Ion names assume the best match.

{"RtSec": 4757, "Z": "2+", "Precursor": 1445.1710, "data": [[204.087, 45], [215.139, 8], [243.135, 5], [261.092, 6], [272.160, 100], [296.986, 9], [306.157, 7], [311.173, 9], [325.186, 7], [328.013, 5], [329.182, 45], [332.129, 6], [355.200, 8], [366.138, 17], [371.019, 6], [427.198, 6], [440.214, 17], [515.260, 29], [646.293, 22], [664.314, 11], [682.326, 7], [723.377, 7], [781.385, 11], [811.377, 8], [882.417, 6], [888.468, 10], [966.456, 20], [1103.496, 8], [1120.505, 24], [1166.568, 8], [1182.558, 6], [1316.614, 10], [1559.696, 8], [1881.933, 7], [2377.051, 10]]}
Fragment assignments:
y_3 +PGV 272.160
y_4 +G 329.182
y_5 +W 515.260
b_3 +APH 306.157
b_6 +PDQ 646.293
b_10 1120.505
b_12 +PV 1316.614
b_14 +QD 1559.696
y_4-H2O 311.173
internal EL-CO 215.139
internal EL 243.135
internal ME 261.092
internal PVQ 325.186
internal EAM 332.129
internal PVQD 440.214
Proposed peptide: APHPDQPEFTPVQDELEAMELWGPGV
Confidence in the match: high
Mods: none
Elemental formula: C130H189N31O42S
Calculated mass: 2888.3327 Da
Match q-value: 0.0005

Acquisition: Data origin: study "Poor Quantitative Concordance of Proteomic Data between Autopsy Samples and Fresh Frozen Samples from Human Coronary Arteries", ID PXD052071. The sample is from Homo sapiens. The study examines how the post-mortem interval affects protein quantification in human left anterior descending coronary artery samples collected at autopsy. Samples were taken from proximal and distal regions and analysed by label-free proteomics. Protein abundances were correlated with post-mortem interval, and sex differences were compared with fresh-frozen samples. Conditions of this sample: material: left anterior descending coronary artery, proximal segment. Enzymatic digestion was performed using trypsin. Fragmentation by HCD; spectra measured on Q Exactive HF.